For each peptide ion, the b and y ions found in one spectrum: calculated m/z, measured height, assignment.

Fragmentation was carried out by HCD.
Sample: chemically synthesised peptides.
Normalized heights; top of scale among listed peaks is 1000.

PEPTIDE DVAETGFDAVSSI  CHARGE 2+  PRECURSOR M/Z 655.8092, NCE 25
BEGIN PEAKS
> 132.102; 797 (y1)
> 215.103; 795 (b2)
> 219.134; 1000 (y2)
> 286.140; 547 (b3)
> 306.166; 645 (y3)
> 405.234; 169 (y4)
> 415.182; 309 (b4)
> 516.230; 155 (b5)
> 573.251; 184 (b6)
> 720.320; 251 (b7)
> 835.347; 151 (b8)
> 906.384; 518 (b9)
> 1005.452; 270 (b10)
> 1096.516; 170 (y11)
END PEAKS

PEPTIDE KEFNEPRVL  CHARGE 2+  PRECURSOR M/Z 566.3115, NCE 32
BEGIN PEAKS
> 132.102; 13 (y1)
> 231.170; 10 (y2)
> 258.145; 74 (b2)
> 387.271; 22 (y3)
> 405.213; 63 (b3)
> 451.230; 60 (b7++)
> 484.324; 749 (y4)
> 500.764; 24 (b8++)
> 519.256; 11 (b4)
> 613.367; 116 (y5)
> 648.299; 79 (b5)
> 727.410; 305 (y6)
> 745.352; 8 (b6)
> 874.478; 1000 (y7)
> 1003.521; 781 (y8)
END PEAKS

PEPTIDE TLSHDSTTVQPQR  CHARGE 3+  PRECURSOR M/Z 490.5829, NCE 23
BEGIN PEAKS
> 175.119; 40 (y1)
> 200.619; 112 (y3++)
> 215.139; 34 (b2)
> 264.648; 44 (y4++)
> 303.178; 13 (y2)
> 314.182; 49 (y5++)
> 364.706; 13 (y6++)
> 371.672; 7 (b7++)
> 400.230; 1000 (y3)
> 422.196; 51 (b8++)
> 439.230; 10 (b4)
> 471.730; 52 (b9++)
> 528.289; 529 (y4)
> 535.759; 64 (b10++)
> 554.257; 9 (b5)
> 584.789; 6 (y10++)
> 627.357; 117 (y5)
> 628.305; 85 (y11++)
> 641.289; 18 (b6)
> 684.847; 8 (y12++)
> 728.405; 30 (y6)
> 742.337; 62 (b7)
> 843.384; 272 (b8)
> 942.453; 118 (b9)
> 1070.511; 39 (b10)
END PEAKS

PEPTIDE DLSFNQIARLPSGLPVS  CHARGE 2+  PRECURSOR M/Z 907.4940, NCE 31
BEGIN PEAKS
> 205.118; 47 (y2)
> 229.118; 72 (b2)
> 302.171; 1000 (y3)
> 316.150; 74 (b3)
> 415.255; 34 (y4)
> 463.219; 12 (b4)
> 472.277; 4 (y5)
> 523.275; 45 (b9++)
> 577.262; 16 (b5)
> 579.817; 15 (b10++)
> 628.343; 9 (b11++)
> 656.361; 170 (y7)
> 700.370; 76 (b13++)
> 705.320; 50 (b6)
> 756.912; 42 (b14++)
> 769.445; 41 (y8)
> 805.438; 22 (b15++)
> 818.404; 28 (b7)
> 889.441; 9 (b8)
> 925.547; 109 (y9)
> 996.584; 193 (y10)
> 1045.542; 158 (b9)
> 1109.668; 95 (y11)
> 1158.627; 235 (b10)
> 1237.726; 54 (y12)
> 1255.679; 11 (b11)
> 1342.711; 41 (b12)
> 1351.769; 75 (y13)
> 1399.733; 87 (b13)
> 1498.838; 16 (y14)
> 1512.817; 537 (b14)
> 1585.870; 5 (y15)
END PEAKS

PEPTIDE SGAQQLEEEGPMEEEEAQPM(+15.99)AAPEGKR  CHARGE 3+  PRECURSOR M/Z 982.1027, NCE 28
BEGIN PEAKS
> 145.061; 188 (b2)
> 175.119; 198 (y1)
> 216.098; 443 (b3)
> 293.669; 22 (y5++)
> 303.214; 21 (y2)
> 329.188; 21 (y6++)
> 344.156; 613 (b4)
> 360.235; 183 (y3)
> 364.706; 18 (y7++)
> 438.224; 18 (y8++)
> 472.215; 520 (b5)
> 486.750; 685 (y9++)
> 489.278; 23 (y4)
> 550.779; 31 (y10++)
> 585.299; 440 (b6)
> 586.331; 1000 (y5)
> 650.819; 29 (y12++)
> 657.368; 396 (y6)
> 714.342; 215 (b7)
> 715.341; 105 (y13++)
> 728.405; 253 (y7)
> 779.862; 52 (y14++)
> 843.384; 130 (b8)
> 844.383; 96 (y15++)
> 875.440; 39 (y8)
> 958.430; 252 (y17++)
> 972.493; 829 (y9)
> 986.941; 642 (y18++)
> 1029.448; 78 (b10)
> 1051.462; 271 (y19++)
> 1100.552; 94 (y10)
> 1115.983; 350 (y20++)
> 1180.505; 625 (y21++)
> 1237.047; 510 (y22++)
> 1257.542; 26 (b12)
> 1300.631; 40 (y12)
> 1301.076; 215 (y23++)
> 1365.105; 24 (y24++)
> 1386.584; 27 (b13)
> 1429.674; 42 (y13)
> 1515.627; 20 (b14)
> 1558.717; 37 (y14)
> 1972.808; 19 (b18)
END PEAKS

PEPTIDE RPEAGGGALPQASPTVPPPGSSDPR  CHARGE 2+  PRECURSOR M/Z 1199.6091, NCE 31
BEGIN PEAKS
> 175.119; 44 (y1)
> 254.161; 27 (b2)
> 272.172; 1000 (y2)
> 383.204; 13 (b3)
> 454.241; 4 (b4)
> 625.305; 4 (b7)
> 696.342; 3 (b8)
> 809.426; 9 (b9)
> 812.390; 3 (y8)
> 842.444; 5 (b18++)
> 909.442; 35 (y9)
> 1008.511; 3 (y10)
> 1034.538; 3 (b11)
> 1105.575; 4 (b12)
> 1192.607; 8 (b13)
> 1206.611; 8 (y12)
> 1489.776; 31 (b16)
> 1589.792; 7 (y16)
END PEAKS

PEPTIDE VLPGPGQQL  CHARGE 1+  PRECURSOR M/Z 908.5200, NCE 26
BEGIN PEAKS
> 213.160; 2 (b2)
> 260.160; 1 (y2)
> 310.213; 1 (b3)
> 388.219; 3 (y3)
> 464.287; 1 (b5)
> 521.308; 4 (b6)
> 542.293; 75 (y5)
> 599.315; 18 (y6)
> 649.367; 27 (b7)
> 696.367; 1000 (y7)
> 777.425; 27 (b8)
> 809.452; 18 (y8)
END PEAKS

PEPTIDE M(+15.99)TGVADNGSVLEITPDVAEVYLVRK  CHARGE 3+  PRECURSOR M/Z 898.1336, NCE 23
BEGIN PEAKS
> 147.113; 83 (y1)
> 249.090; 404 (b2)
> 306.112; 98 (b3)
> 405.180; 342 (b4)
> 476.217; 153 (b5)
> 515.366; 124 (y4)
> 644.867; 433 (y11++)
> 695.390; 307 (y12++)
> 751.932; 145 (y13++)
> 816.454; 146 (y14++)
> 872.996; 271 (y15++)
> 922.530; 139 (y16++)
> 948.409; 175 (b10)
> 977.578; 115 (y8)
> 1051.578; 133 (y19++)
> 1061.493; 139 (b11)
> 1109.092; 433 (y20++)
> 1144.610; 1000 (y21++)
> 1190.536; 142 (b12)
> 1194.145; 185 (y22++)
> 1222.655; 549 (y23++)
> 1273.179; 92 (y24++)
> 1288.726; 491 (y11)
> 1389.774; 193 (y12)
> 1502.858; 110 (y13)
END PEAKS

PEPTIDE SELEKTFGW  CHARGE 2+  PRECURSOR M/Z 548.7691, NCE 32
BEGIN PEAKS
> 205.097; 297 (y1)
> 217.082; 1000 (b2)
> 262.119; 308 (y2)
> 330.166; 92 (b3)
> 409.187; 49 (y3)
> 440.732; 58 (y7++)
> 459.209; 41 (b4)
> 510.235; 69 (y4)
> 587.304; 16 (b5)
> 638.330; 337 (y5)
> 688.351; 40 (b6)
> 767.372; 374 (y6)
> 835.420; 21 (b7)
> 880.456; 440 (y7)
> 892.441; 37 (b8)
> 1009.499; 7 (y8)
END PEAKS

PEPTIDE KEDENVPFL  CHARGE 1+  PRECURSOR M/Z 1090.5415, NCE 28
BEGIN PEAKS
> 258.145; 15 (b2)
> 373.172; 23 (b3)
> 376.223; 88 (y3)
> 475.292; 25 (y4)
> 502.214; 51 (b4)
> 616.257; 48 (b5)
> 715.326; 1000 (b6)
> 812.378; 30 (b7)
> 959.447; 84 (b8)
END PEAKS

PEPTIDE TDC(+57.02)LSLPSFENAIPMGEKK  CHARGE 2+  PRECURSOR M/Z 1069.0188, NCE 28
BEGIN PEAKS
> 377.113; 43 (b3)
> 577.229; 132 (b5)
> 689.365; 1000 (y6)
> 690.313; 61 (b6)
> 724.366; 56 (y13++)
> 780.908; 48 (y14++)
> 824.424; 54 (y15++)
> 960.982; 143 (y17++)
> 1335.589; 43 (b12)
> 1350.672; 39 (y12)
> 1447.725; 882 (y13)
> 1647.841; 39 (y15)
END PEAKS

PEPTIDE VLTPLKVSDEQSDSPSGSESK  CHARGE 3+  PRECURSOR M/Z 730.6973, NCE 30
BEGIN PEAKS
> 147.113; 67 (y1)
> 213.160; 1000 (b2)
> 234.145; 183 (y2)
> 314.207; 360 (b3)
> 346.167; 243 (y7++)
> 363.187; 52 (y3)
> 389.682; 76 (y8++)
> 450.219; 68 (y4)
> 507.241; 141 (y5)
> 554.741; 16 (y11++)
> 594.273; 169 (y6)
> 649.354; 11 (b12++)
> 691.326; 808 (y7)
> 751.508; 27 (b7)
> 778.358; 480 (y8)
> 833.874; 117 (y16++)
> 890.416; 47 (y17++)
> 893.385; 307 (y9)
> 938.942; 503 (y18++)
> 953.567; 32 (b9)
> 980.417; 483 (y10)
> 989.466; 386 (y19++)
> 1046.008; 30 (y20++)
> 1082.609; 46 (b10)
> 1108.475; 44 (y11)
> 1210.668; 19 (b11)
> 1237.518; 46 (y12)
> 1352.545; 34 (y13)
> 1439.577; 113 (y14)
> 1499.759; 10 (b14)
> 1538.645; 62 (y15)
> 1666.740; 14 (y16)
END PEAKS

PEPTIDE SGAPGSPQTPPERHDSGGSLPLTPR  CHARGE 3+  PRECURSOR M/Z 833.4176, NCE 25
BEGIN PEAKS
> 145.061; 95 (b2)
> 175.119; 16 (y1)
> 216.098; 109 (b3)
> 272.172; 17 (y2)
> 313.151; 44 (b4)
> 370.172; 45 (b5)
> 457.204; 278 (b6)
> 554.257; 10 (b7)
> 583.356; 82 (y5)
> 618.820; 34 (y12++)
> 696.440; 16 (y6)
> 696.871; 57 (y13++)
> 700.339; 28 (b14++)
> 757.853; 70 (b15++)
> 783.363; 132 (b9)
> 801.369; 39 (b16++)
> 809.918; 76 (y15++)
> 829.880; 23 (b17++)
> 858.445; 1000 (y16++)
> 897.515; 25 (y9)
> 908.969; 196 (y17++)
> 958.448; 34 (b20++)
> 972.998; 35 (y18++)
> 984.547; 94 (y10)
> 1021.524; 958 (y19++)
> 1065.040; 72 (y20++)
> 1093.551; 163 (y21++)
> 1099.574; 31 (y11)
> 1106.511; 20 (b12)
> 1142.078; 254 (y22++)
> 1236.633; 14 (y12)
> 1262.612; 11 (b13)
END PEAKS